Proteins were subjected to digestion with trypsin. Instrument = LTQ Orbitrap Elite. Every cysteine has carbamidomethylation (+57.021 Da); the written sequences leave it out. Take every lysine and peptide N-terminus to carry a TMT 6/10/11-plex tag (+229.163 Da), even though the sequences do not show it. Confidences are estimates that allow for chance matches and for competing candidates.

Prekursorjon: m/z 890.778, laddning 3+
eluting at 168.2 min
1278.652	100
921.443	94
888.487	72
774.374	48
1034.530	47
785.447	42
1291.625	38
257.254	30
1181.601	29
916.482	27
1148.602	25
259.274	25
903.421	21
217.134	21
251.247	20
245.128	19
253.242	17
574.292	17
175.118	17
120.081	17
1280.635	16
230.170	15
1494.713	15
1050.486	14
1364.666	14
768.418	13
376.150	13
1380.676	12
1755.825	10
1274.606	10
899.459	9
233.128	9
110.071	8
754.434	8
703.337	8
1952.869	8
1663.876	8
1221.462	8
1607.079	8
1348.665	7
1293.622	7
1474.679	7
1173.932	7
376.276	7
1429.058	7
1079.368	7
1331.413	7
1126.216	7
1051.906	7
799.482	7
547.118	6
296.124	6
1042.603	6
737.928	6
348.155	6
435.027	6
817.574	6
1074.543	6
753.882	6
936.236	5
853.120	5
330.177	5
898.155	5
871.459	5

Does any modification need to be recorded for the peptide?
No modifications to list.

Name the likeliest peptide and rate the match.
1) RGEVNMPYDTPFIFAEVNADR, probability 99%

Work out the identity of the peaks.
120.081 imm F
175.118 y1
217.134 internal-PF-28
230.170 tag ion
245.128 internal-PF
348.155 internal-FAE
376.150 internal-PYD
574.292 y5
703.337 y6
768.418 b5-17
774.374 y7
785.447 b5
888.487 a6
899.459 b6-17
903.421 y8-18
916.482 b6
921.443 y8
1034.530 y9
1181.601 y10
1274.606 b9-17
1278.652 y11
1291.625 b9
1494.713 y13